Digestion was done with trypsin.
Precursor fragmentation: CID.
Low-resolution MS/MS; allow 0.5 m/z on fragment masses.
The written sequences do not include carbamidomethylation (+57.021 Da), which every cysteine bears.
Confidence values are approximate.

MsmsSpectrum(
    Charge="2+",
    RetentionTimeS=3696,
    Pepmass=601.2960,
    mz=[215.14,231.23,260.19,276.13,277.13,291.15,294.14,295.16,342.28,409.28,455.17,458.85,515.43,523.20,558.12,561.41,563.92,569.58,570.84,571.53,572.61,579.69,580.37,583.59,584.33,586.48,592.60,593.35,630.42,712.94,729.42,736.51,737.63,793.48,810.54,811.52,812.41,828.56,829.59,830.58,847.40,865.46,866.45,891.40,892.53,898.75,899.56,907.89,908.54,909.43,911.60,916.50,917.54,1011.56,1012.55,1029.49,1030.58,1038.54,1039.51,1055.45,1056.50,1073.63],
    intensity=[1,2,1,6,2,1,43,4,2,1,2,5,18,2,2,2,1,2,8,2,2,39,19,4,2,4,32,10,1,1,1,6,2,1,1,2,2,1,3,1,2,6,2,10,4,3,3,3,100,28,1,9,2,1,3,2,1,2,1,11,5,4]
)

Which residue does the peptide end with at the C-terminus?
Residue: lysine (K).

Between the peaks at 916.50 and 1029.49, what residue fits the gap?
Gap: 112.99 | Match: leucine or isoleucine (L/I) | Residue mass: 113.08

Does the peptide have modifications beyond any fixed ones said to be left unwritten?
Yes: carbamylation on the N-terminus.

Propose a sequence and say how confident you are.
  (carb)-EISTRYDFK (confidence 0.90)

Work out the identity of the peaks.
276.13 = y2-18; 294.14 = y2; 458.85 = y7^2+; 515.43 = y8^2+; 592.60 = precursor-18^2+; 811.52 = y6-18; 812.41 = y6-17; 829.59 = y6; 830.58 = y6 13C; 891.40 = b7-17; 892.53 = b7-17 13C; 899.56 = y7-17; 908.54 = b7; 909.43 = b7 13C; 916.50 = y7; 917.54 = y7 13C; 1012.55 = y8-17; 1029.49 = y8; 1030.58 = y8 13C; 1055.45 = b8; 1056.50 = b8 13C

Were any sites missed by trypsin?
1 missed, following R5.

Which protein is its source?
Nucleotide-binding protein BSU11020 (yitK, O06746), residues 28 to 36.

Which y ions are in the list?
y2, y6, y7 and y8.

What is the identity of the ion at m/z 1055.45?
The peak at m/z 1055.45 is the ion b8, which here means the first 8 residues (EISTRYDF), charge 1+.